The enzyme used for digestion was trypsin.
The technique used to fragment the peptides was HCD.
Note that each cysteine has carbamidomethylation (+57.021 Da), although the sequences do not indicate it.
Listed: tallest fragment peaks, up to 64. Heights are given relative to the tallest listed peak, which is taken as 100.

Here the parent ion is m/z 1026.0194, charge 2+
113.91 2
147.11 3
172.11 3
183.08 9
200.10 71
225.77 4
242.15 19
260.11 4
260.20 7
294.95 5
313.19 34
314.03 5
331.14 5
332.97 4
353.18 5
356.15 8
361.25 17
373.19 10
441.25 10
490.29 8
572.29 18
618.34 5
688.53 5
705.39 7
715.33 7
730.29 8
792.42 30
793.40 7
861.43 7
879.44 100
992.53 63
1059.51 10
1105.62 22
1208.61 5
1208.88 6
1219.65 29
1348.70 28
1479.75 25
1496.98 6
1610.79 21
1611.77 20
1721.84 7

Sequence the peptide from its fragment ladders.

The precursor at m/z 1026.0194, charge 2+, has a neutral mass of 2050.024 Da.

Beginning at water plus a proton (19.018), read the y ions from the C-terminus:
y1 147.11: +128.09 = K
y2 260.20: +113.09 = L/I
y3 361.25: +101.05 = T
y4 490.29: +129.04 = E
y5 618.34: +128.05 = Q
y6 705.39: +87.05 = S
y7 792.42: +87.03 = S
y8 879.44: +87.02 = S
y9 992.53: +113.09 = L/I
y10 1105.62: +113.09 = L/I
y11 1219.65: +114.03 = N
y12 1348.70: +129.05 = E
y13 1479.75: +131.05 = M
y14 1610.79: +131.04 = M
Final y -> MH+: 440.24 = a gap of unknown composition

b series, N-terminal residue first, counted from a proton (1.007):
b2 200.10: +199.09 = perhaps A + Q (order unknown)
b3 313.19: +113.09 = L/I
b4 441.25: +128.06 = Q
b5 572.29: +131.04 = M
b? 1059.51: +487.22 = a gap of unknown composition

That gives [199.09]LQMMENLLSSSQETLK; these steps do not settle the rest. Mass does not tell L from I, so L stands for either.

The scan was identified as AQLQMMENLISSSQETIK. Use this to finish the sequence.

199.09 Da is AQ, whose residues add up to 199.096.
The peptide's calculated mass is 2050.007 Da.

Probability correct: 99%
Peaks accounted for:
147.11  y1
260.20  y2
361.25  y3
490.29  y4
618.34  y5
705.39  y6
792.42  y7
879.44  y8
992.53  y9
1105.62  y10
1219.65  y11
1348.70  y12
1479.75  y13
1610.79  y14
200.10  b2
313.19  b3
441.25  b4
572.29  b5
1059.51  b9
861.43  y8-H2O
1721.84  y15-NH3
183.08  b2-NH3
172.11  a2
242.15  internal-QL
260.11  internal-QM
373.19  internal-LQM